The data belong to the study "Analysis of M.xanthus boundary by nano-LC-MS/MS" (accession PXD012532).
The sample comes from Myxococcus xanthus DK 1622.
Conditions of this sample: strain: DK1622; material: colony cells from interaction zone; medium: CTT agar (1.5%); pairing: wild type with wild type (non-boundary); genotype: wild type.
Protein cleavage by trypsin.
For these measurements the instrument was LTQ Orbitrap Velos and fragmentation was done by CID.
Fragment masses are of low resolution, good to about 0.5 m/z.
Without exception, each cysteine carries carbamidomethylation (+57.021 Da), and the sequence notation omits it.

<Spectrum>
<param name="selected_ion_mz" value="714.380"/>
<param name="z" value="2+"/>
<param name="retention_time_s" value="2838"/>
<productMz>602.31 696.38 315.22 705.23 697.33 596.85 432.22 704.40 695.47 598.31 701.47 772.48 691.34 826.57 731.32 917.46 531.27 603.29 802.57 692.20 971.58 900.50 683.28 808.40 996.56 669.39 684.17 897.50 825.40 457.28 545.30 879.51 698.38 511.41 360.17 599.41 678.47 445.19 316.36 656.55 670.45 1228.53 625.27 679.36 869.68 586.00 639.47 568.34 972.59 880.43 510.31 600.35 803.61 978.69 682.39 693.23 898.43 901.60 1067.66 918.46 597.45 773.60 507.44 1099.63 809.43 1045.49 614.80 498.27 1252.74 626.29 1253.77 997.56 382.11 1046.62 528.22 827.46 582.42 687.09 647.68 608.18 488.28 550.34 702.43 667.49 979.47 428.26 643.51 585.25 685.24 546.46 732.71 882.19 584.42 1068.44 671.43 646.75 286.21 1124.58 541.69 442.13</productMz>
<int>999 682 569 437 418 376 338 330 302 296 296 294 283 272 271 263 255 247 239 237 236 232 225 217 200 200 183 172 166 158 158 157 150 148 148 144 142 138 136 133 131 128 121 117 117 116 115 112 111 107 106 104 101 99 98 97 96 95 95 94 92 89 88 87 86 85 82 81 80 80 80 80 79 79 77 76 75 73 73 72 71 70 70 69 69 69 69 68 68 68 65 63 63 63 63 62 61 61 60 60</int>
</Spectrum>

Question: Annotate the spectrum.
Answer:
  432.22 y3
  531.27 y4
  602.31 y5
  701.47 y6
  772.48 y7
  900.50 y8
  971.58 y9
  1099.63 y10
  550.34 y10^2
  586.00 y11^2
  457.28 b5
  528.22 b6
  826.57 b9
  897.50 b10
  996.56 b11
  1124.58 b12
  286.21 y2-H2O
  584.42 y5-H2O
  585.25 y5-NH3
  510.31 b6-H2O
  808.40 b9-H2O
  879.51 b10-H2O
  705.23 p-H2O^2
  603.29 y5+i
  702.43 y6+i
  773.60 y7+i
  827.46 b9+i
  898.43 b10+i
  901.60 y8+i
  972.59 y9+i
  997.56 b11+i

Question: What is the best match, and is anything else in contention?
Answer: GTVAQAQAVAVQER
Confidence: 99%

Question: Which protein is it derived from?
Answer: Outer membrane efflux protein domain protein (MXAN_6487, Q1CYB4), residues 145 to 158.

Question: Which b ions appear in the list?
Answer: b5, b6, b9, b10, b11 and b12.

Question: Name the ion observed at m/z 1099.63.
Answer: That peak, m/z 1099.63, is y10: the last 10 residues (QAQAVAVQER), charge 1+.